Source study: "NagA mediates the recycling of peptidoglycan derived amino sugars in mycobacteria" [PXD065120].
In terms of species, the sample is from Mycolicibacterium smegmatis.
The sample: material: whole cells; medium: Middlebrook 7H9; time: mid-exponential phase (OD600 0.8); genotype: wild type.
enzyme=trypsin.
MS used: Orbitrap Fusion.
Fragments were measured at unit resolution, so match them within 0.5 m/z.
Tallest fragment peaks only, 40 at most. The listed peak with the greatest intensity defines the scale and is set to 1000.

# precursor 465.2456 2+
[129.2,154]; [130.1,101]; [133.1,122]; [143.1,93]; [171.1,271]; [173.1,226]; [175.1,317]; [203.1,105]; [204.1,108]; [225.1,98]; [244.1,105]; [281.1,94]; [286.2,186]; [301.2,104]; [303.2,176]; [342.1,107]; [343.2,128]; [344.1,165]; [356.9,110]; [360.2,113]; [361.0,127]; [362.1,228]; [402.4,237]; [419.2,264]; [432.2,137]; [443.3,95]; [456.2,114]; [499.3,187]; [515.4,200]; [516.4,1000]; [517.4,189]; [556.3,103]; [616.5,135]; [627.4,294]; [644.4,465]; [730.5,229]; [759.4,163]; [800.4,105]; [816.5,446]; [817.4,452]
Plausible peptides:
  LGDQPPFR | 0.99
Modified residues: none
Formula: C42H64N12O12
Monoisotopic mass: 928.4767 Da
Precursor mass error: -0.0 ppm
Backbone bonds with an ion: 6 of 7
Observed mass: 928.477 Da
Order taken from the database: P6-F7
What each peak is: 175.1 = y1 | 419.2 = y3 | 516.4 = y4 | 644.4 = y5 | 759.4 = y6 | 816.5 = y7 | 171.1 = b2 | 286.2 = b3 | 499.3 = y4-NH3 | 143.1 = a2 | 456.2 = precursor-H2O++ | 517.4 = y4 13C